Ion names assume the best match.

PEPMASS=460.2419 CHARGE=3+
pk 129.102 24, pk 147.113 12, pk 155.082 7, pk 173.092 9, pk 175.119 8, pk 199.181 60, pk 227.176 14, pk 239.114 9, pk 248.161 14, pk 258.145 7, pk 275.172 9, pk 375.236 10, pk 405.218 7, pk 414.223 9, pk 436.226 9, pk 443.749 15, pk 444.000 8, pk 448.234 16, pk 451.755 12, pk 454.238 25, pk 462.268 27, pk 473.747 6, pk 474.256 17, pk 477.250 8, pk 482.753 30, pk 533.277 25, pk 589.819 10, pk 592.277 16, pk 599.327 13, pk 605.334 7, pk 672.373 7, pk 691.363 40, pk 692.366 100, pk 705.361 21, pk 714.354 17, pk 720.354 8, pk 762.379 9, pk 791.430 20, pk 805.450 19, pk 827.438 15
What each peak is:
mz,ion
173.092,a2
175.119,y1
375.236,y3
405.218,y7-18^2+
414.223,y7^2+
454.238,precursor-18^3+
462.268,y4
473.747,y8-18^2+
482.753,y8^2+
533.277,y9^2+
589.819,y10^2+
599.327,y5
714.354,y6
762.379,b7-18
827.438,y7
Suggested sequence: EALTHIDHSLSR
Confidence in the match: firm
Other possibilities: none
Modified residues: none; Molecular formula: C58H95N19O20; Precursor error: +2.7 ppm; Intensity explained: 31%; Taxon: Cricetulus griseus; Measured neutral mass: 1377.704 Da; Order taken from the database: E1-A2, L10-S11

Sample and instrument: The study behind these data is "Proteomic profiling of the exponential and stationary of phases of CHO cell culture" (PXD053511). This one is from Cricetulus griseus. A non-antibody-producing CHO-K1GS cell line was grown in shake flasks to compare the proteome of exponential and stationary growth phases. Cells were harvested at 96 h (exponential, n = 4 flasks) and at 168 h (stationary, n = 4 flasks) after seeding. Experimental condition: strain: CHO-K1GS (non-antibody producing); material: cell pellet; medium: CD FortiCHO with 4 mM L-glutamine; treatment: cycloheximide before harvest; dose: 100 µg/ml for 5 min; time: 96 h (exponential phase). Proteins were digested with trypsin. MS/MS on Orbitrap Eclipse, fragmentation by HCD.